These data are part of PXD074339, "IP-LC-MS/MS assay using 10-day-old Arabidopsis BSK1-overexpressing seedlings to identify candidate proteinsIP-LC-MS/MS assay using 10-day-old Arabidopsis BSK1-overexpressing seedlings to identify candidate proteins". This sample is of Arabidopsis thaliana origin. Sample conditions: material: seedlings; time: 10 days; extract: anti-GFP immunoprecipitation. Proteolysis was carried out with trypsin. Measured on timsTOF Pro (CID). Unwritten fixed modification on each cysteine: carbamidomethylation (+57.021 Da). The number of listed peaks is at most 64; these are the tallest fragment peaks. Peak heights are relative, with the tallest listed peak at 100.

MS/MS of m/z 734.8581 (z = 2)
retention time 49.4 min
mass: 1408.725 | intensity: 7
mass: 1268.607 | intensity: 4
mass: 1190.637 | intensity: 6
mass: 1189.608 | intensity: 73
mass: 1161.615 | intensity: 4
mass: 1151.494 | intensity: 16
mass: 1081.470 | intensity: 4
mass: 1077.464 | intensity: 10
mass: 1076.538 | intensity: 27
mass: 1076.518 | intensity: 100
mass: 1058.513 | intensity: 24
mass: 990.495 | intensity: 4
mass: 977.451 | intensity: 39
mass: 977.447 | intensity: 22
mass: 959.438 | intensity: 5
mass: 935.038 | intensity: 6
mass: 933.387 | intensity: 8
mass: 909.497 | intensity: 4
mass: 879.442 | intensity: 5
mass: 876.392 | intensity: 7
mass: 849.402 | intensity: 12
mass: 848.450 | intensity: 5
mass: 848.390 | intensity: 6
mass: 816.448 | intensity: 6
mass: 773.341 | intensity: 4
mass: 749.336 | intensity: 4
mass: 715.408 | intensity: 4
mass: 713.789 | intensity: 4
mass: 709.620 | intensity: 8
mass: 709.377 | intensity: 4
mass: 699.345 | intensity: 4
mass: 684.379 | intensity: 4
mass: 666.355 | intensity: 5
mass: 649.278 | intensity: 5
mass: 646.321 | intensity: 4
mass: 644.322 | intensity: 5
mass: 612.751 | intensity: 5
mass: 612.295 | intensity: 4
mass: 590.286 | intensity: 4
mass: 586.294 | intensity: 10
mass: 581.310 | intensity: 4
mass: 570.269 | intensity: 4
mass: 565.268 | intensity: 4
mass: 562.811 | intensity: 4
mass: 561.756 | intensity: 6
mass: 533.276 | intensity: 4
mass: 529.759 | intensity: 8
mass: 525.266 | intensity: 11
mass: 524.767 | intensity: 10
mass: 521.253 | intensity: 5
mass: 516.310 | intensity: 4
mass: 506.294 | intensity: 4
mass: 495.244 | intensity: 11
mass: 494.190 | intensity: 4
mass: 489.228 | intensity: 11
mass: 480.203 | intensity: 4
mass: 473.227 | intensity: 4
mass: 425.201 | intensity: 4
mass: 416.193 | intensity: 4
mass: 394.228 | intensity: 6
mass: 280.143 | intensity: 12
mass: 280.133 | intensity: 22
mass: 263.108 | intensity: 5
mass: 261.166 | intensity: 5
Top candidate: SLGGRDFDEVLFN (99%)
Modifications: none; Chemical formula: C65H97N17O22; Mass error: +1.5 ppm; Intensity explained: 46%; Bond coverage: 6 of 12; Cleavage: one end was not made by the enzyme
Peak assignments:
mass: 1408.725 | intensity: 7 | id: ?
mass: 1268.607 | intensity: 4 | id: y(11)
mass: 1190.637 | intensity: 6 | id: ?
mass: 1189.608 | intensity: 73 | id: b(11)
mass: 1161.615 | intensity: 4 | id: ?
mass: 1151.494 | intensity: 16 | id: ?
mass: 1081.470 | intensity: 4 | id: ?
mass: 1077.464 | intensity: 10 | id: ?
mass: 1076.538 | intensity: 27 | id: ?
mass: 1076.518 | intensity: 100 | id: b(10)
mass: 1058.513 | intensity: 24 | id: b(10)-H2O
mass: 990.495 | intensity: 4 | id: ?
mass: 977.451 | intensity: 39 | id: ?
mass: 977.447 | intensity: 22 | id: b(9)
mass: 959.438 | intensity: 5 | id: b(9)-H2O
mass: 935.038 | intensity: 6 | id: ?
mass: 933.387 | intensity: 8 | id: ?
mass: 909.497 | intensity: 4 | id: ?
mass: 879.442 | intensity: 5 | id: ?
mass: 876.392 | intensity: 7 | id: ?
mass: 849.402 | intensity: 12 | id: ?
mass: 848.450 | intensity: 5 | id: ?
mass: 848.390 | intensity: 6 | id: b(8)
mass: 816.448 | intensity: 6 | id: ?
mass: 773.341 | intensity: 4 | id: ?
mass: 749.336 | intensity: 4 | id: ?
mass: 715.408 | intensity: 4 | id: ?
mass: 713.789 | intensity: 4 | id: ?
mass: 709.620 | intensity: 8 | id: ?
mass: 709.377 | intensity: 4 | id: ?
mass: 699.345 | intensity: 4 | id: ?
mass: 684.379 | intensity: 4 | id: ?
mass: 666.355 | intensity: 5 | id: ?
mass: 649.278 | intensity: 5 | id: ?
mass: 646.321 | intensity: 4 | id: ?
mass: 644.322 | intensity: 5 | id: ?
mass: 612.751 | intensity: 5 | id: ?
mass: 612.295 | intensity: 4 | id: ?
mass: 590.286 | intensity: 4 | id: ?
mass: 586.294 | intensity: 10 | id: b(6)
mass: 581.310 | intensity: 4 | id: ?
mass: 570.269 | intensity: 4 | id: ?
mass: 565.268 | intensity: 4 | id: ?
mass: 562.811 | intensity: 4 | id: ?
mass: 561.756 | intensity: 6 | id: ?
mass: 533.276 | intensity: 4 | id: ?
mass: 529.759 | intensity: 8 | id: b(10)-H2O^2+
mass: 525.266 | intensity: 11 | id: ?
mass: 524.767 | intensity: 10 | id: ?
mass: 521.253 | intensity: 5 | id: ?
mass: 516.310 | intensity: 4 | id: ?
mass: 506.294 | intensity: 4 | id: ?
mass: 495.244 | intensity: 11 | id: ?
mass: 494.190 | intensity: 4 | id: ?
mass: 489.228 | intensity: 11 | id: b(9)^2+
mass: 480.203 | intensity: 4 | id: ?
mass: 473.227 | intensity: 4 | id: ?
mass: 425.201 | intensity: 4 | id: ?
mass: 416.193 | intensity: 4 | id: b(8)-NH3^2+
mass: 394.228 | intensity: 6 | id: ?
mass: 280.143 | intensity: 12 | id: ?
mass: 280.133 | intensity: 22 | id: y(2)
mass: 263.108 | intensity: 5 | id: y(2)-NH3
mass: 261.166 | intensity: 5 | id: ?